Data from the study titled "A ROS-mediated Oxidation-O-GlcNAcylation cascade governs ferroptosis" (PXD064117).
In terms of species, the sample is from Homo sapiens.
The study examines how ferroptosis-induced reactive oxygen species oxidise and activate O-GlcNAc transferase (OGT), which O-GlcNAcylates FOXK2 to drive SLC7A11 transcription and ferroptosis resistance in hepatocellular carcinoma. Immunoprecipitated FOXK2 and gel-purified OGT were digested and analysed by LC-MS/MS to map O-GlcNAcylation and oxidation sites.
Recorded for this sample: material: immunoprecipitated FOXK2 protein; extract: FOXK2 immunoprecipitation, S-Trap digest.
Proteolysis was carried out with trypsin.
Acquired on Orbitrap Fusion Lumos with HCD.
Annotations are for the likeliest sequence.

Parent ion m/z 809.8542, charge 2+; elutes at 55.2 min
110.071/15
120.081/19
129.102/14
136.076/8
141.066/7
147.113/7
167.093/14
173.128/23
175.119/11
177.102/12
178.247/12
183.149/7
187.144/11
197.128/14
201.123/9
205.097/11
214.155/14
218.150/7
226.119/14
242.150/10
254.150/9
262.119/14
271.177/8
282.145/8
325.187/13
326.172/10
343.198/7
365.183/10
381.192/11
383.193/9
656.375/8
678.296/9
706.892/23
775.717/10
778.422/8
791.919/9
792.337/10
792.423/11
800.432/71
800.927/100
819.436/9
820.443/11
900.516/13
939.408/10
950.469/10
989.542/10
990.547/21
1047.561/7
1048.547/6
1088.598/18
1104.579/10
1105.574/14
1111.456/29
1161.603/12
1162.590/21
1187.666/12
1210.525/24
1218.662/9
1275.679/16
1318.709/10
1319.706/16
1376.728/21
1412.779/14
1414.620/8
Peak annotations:
120.081	imm F
129.102	y1-H2O
147.113	y1
177.102	a2
201.123	y2-NH3
205.097	b2
218.150	y2
262.119	b3
678.296	y6
792.337	y7
939.408	y8
1111.456	y9
1210.525	y10
1414.620	y12
Best match: GFGFVD(+57.02)FNSEEDAK, 0.90
Modifications: carbamidomethylation on D6 | Molecular formula: C72H99N17O26 | Precursor error: -0.5 ppm | Explained intensity: 20% | Bonds covered: 9 of 13 | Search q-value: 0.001 | Protein match: Nucleolin (NCL, P19338) | Measured neutral mass: 1617.694 Da | Order not fixed by the main ion series: G1-F2, S9-D12